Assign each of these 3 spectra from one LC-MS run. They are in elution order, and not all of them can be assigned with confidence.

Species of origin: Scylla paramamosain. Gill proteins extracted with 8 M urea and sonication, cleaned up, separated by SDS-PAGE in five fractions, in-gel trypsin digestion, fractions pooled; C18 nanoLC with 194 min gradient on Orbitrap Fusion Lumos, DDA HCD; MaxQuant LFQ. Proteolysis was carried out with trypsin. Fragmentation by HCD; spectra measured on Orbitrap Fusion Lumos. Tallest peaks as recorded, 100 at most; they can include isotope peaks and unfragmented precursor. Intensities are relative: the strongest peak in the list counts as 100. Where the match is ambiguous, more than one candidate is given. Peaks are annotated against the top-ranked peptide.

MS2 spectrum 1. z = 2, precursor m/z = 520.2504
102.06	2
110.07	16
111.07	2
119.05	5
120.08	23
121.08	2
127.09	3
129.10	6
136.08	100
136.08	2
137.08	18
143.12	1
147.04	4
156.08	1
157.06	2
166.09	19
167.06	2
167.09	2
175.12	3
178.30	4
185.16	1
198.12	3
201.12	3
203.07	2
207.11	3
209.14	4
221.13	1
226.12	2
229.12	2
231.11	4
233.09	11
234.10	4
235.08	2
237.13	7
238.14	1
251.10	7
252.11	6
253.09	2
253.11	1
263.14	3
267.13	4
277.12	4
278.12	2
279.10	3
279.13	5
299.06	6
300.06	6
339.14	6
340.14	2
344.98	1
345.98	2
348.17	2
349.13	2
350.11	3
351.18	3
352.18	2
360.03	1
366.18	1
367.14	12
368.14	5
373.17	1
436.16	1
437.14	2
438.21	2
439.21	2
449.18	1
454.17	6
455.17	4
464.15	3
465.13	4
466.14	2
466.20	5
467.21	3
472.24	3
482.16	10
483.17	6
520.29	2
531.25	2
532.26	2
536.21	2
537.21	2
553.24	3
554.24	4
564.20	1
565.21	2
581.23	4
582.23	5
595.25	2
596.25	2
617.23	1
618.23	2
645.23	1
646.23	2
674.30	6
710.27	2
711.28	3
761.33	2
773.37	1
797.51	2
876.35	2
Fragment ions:
166.09 → y_1 +F
267.13 → y_2 +T
203.07 → b_2 +SD
674.30 → b_6
773.37 → b_7 +V
102.06 → immonium E
120.08 → immonium F
121.08 → immonium F isotope
167.09 → y_1 isotope
Match: SDVKEDVTF (prob. 65%)

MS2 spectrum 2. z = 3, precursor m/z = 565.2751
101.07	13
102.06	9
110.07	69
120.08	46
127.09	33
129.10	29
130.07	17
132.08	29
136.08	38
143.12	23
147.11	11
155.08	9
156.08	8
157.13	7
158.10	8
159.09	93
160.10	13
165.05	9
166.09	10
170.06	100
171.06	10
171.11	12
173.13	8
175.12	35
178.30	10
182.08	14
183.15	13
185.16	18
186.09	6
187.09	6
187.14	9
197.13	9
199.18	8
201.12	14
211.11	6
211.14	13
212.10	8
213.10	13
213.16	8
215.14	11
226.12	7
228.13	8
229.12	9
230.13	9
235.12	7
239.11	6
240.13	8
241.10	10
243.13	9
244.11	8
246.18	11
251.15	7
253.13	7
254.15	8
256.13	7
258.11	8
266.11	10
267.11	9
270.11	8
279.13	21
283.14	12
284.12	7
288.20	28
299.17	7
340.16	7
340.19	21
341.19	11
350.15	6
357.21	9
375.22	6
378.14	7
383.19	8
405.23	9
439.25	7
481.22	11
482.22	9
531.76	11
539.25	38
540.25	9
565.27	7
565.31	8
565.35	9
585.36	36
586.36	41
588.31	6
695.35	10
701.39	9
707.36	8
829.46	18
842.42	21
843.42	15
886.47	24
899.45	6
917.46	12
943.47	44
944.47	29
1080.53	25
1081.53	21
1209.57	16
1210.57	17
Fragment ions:
182.08 → y_1 +Y
539.25 → y_4 +PPY
695.35 → y_5 +R
842.42 → y_6 +F
943.47 → y_7 +T
1080.53 → y_8 +H
1209.57 → y_9 +E
531.76 → y_8-18(2+)
230.13 → a_2
565.27 → precursor(3+)
299.17 → int. AVQ
405.23 → int. TFR
101.07 → immonium Q
102.06 → immonium E
110.07 → immonium H
120.08 → immonium F
136.08 → immonium Y
159.09 → immonium W
160.10 → immonium W isotope
540.25 → y_4 isotope
843.42 → y_6 isotope
944.47 → y_7 isotope
1081.53 → y_8 isotope
1210.57 → y_9 isotope
Match: WAVQEHTFRPPYY (prob. 99%)
Modified residues: none | Monoisotopic mass: 1692.8049 Da | Precursor error: -0.8 ppm | Protein's organism: Scylla paramamosain

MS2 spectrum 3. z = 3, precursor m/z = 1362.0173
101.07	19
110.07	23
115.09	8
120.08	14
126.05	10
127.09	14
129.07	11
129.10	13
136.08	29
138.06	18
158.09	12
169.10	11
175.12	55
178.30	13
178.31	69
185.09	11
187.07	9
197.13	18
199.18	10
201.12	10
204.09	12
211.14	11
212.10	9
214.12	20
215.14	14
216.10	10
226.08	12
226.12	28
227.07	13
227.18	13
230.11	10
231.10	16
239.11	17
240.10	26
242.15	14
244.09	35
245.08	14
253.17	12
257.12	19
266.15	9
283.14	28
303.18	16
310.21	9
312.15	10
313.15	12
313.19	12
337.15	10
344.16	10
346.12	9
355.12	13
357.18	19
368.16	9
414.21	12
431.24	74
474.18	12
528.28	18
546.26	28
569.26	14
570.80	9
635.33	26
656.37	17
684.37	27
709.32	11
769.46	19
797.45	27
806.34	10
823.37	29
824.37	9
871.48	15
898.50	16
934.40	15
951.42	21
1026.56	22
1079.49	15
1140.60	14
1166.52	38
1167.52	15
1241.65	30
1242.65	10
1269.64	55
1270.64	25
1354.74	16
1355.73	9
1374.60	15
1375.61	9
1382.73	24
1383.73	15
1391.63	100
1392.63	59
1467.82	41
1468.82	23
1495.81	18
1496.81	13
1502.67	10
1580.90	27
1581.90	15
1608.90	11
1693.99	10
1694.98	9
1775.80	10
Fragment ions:
175.12 → y_1 +R
303.18 → y_2 +Q
431.24 → y_3 +Q
546.26 → y_4 +D
709.32 → y_5 +Y
823.37 → y_6 +N
951.42 → y_7 +Q
1079.49 → y_8 +Q
1166.52 → y_9 +S
1391.63 → y_11 +PQ
1775.80 → y_14 +QQQ
528.28 → b_4
684.37 → b_6 +GV
797.45 → b_7 +L
898.50 → b_8 +T
1026.56 → b_9 +Q
1140.60 → b_10 +N
570.80 → b_10(2+)
1269.64 → b_11 +E
635.33 → b_11(2+)
1382.73 → b_12 +I
1495.81 → b_13 +I
1608.90 → b_14 +I
158.09 → y_1-17
414.21 → y_3-17
806.34 → y_6-17
934.40 → y_7-17
1374.60 → y_11-17
1502.67 → y_12-17
253.17 → b_2-17
127.09 → b_2-17(2+)
656.37 → a_6
769.46 → a_7
1241.65 → a_11
1354.74 → a_12
1467.82 → a_13
1580.90 → a_14
187.07 → int. EG
197.13 → int. LT-18
199.18 → int. II-28
212.10 → int. TQ-18
215.14 → int. LT
216.10 → int. QS
226.08 → int. NE-18
226.12 → int. QP
227.07 → int. ED-18
227.18 → int. II
230.11 → int. TQ
231.10 → int. TE
242.15 → int. QI
244.09 → int. NE
245.08 → int. ED
257.12 → int. QQ
313.15 → int. PQS
344.16 → int. TQN
346.12 → int. TED
357.18 → int. NEI
474.18 → int. TEDQ
101.07 → immonium Q
136.08 → immonium Y
824.37 → y_6 isotope
1167.52 → y_9 isotope
1242.65 → a_11 isotope
1270.64 → b_11 isotope
1355.73 → a_12 isotope
1375.61 → y_11-17 isotope
1383.73 → b_12 isotope
1392.63 → y_11 isotope
1468.82 → a_13 isotope
1496.81 → b_13 isotope
1581.90 → a_14 isotope
Match: LREEGVLTQNEIIILTEDQIQQQPQSQQNYDQQR with an M+1 precursor (prob. 99%)
Modified residues: none | Monoisotopic mass: 4082.0305 Da | Protein's organism: Scylla paramamosain